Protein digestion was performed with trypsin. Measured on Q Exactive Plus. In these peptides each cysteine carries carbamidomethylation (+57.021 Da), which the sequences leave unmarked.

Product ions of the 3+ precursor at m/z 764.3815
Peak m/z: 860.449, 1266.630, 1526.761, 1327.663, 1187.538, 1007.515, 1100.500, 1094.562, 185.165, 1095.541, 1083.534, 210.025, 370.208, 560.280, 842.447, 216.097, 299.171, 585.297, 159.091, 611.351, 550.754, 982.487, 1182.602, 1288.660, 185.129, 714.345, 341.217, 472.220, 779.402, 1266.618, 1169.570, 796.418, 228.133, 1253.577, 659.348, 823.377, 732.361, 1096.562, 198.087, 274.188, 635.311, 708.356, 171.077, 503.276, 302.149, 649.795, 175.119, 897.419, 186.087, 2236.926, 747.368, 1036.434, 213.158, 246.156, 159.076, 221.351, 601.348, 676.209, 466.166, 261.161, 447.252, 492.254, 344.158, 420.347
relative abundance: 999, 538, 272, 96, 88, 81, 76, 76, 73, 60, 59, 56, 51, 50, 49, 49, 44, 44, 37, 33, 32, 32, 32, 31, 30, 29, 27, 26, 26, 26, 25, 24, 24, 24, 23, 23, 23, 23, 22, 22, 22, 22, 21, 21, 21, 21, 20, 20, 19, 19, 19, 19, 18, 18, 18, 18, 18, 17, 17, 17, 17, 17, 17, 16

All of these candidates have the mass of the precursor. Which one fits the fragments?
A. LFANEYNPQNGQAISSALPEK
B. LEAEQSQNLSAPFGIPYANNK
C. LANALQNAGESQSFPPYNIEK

Result: C, LANALQNAGESQSFPPYNIEK.

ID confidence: 0.99
Matched peaks: 860.45 y7; 1007.52 y8; 1094.56 y9; 370.21 b4; 842.45 y7-H2O; 299.17 b3; 611.35 b6; 982.49 b10; 185.13 b2; 714.35 internal PPYNIE; 472.22 internal PPYN; 779.40 b8-NH3; 1266.62 b13-H2O; 796.42 b8; 708.36 b7-NH3; 503.28 y4